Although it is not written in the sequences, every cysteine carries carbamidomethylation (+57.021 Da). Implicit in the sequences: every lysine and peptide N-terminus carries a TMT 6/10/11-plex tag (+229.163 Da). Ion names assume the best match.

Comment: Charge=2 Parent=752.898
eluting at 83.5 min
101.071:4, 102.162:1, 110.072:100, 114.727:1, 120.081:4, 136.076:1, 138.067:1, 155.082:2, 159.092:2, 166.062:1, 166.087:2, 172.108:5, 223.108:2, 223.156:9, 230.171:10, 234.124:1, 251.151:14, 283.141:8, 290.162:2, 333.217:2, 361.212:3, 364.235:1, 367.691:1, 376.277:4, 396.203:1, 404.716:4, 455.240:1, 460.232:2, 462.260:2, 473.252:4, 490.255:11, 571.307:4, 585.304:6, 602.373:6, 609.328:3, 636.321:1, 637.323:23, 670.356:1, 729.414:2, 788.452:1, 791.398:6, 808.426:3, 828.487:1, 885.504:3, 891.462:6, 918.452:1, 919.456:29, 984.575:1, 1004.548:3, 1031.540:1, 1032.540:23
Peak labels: y1 +F = 166.09, y2 +G = 223.11, y4 +HL = 473.25, b1 +M = 361.21, b2 +E = 490.26, b3 +F = 637.32, b5 +PG = 791.40, b6 +Q = 919.46, b7 +L = 1032.54, b8^2 +H = 585.30, b10^2 +LG = 670.36, y4-18 = 455.24, a1 = 333.22, a2 = 462.26, a3 = 609.33, a6 = 891.46, a7 = 1004.55, int PG = 155.08, int LH-28 = 223.16, int LH = 251.15, int PGQ = 283.14, int LHL = 364.24, imm Q = 101.07, imm H = 110.07, imm F = 120.08, whole tag = 230.17
Best candidate: MEFPGQLHLGF (very strong, 99%)
Modifications: only the fixed ones
Chemical formula: C68[13C]4H106N15[15N]O17S
Calculated monoisotopic mass: 1503.7747 Da
Intensity explained: 84%
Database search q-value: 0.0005
Precursor neutral mass: 1503.781 Da

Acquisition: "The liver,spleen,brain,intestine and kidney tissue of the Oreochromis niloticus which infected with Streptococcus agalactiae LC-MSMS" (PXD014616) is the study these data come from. The sample material stems from Oreochromis niloticus niloticus. Conditions of this sample: fraction: 5. The enzyme used for digestion was trypsin. Mass spectrometer: Q Exactive. Fragmentation method: HCD.